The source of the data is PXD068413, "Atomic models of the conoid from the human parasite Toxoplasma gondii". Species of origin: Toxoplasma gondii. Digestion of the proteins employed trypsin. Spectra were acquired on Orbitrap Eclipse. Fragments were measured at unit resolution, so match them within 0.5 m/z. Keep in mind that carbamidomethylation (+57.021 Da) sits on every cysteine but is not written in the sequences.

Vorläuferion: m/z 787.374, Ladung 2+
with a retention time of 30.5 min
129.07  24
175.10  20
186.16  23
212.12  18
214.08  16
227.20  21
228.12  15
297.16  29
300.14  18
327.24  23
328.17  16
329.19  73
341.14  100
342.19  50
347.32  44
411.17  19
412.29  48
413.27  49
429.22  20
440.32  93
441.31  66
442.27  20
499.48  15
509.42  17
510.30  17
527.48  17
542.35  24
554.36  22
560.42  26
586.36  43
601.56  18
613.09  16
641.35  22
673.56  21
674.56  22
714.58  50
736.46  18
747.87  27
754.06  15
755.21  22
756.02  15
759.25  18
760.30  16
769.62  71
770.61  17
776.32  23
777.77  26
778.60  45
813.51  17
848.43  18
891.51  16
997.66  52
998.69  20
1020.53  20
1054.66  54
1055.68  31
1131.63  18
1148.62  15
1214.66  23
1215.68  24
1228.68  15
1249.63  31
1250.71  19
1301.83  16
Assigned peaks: 175.10 y1, 329.19 y3, 586.36 y6, 714.58 y7, 813.51 y8, 997.66 y10, 499.48 y10^2, 1054.66 y11, 1214.66 y12, 1301.83 y13, 1228.68 b14-17, 778.60 parent-18^2, 998.69 y10 isotope, 1055.68 y11 isotope
Ranked matches:
1. GSGASCGPSVQGSLPGR (0.99)
Elemental formula: C62H104N22O24S | Calculated mass: 1572.7315 Da | Matched intensity: 26% | Protein match: Nrap protein (TGME49_207720, S8GKT4) | Residues: 11-27 | Neutral mass: 1572.733 Da | Order not shown by the fragments: G1-A4, P8-S9, G12-L14, P15-G16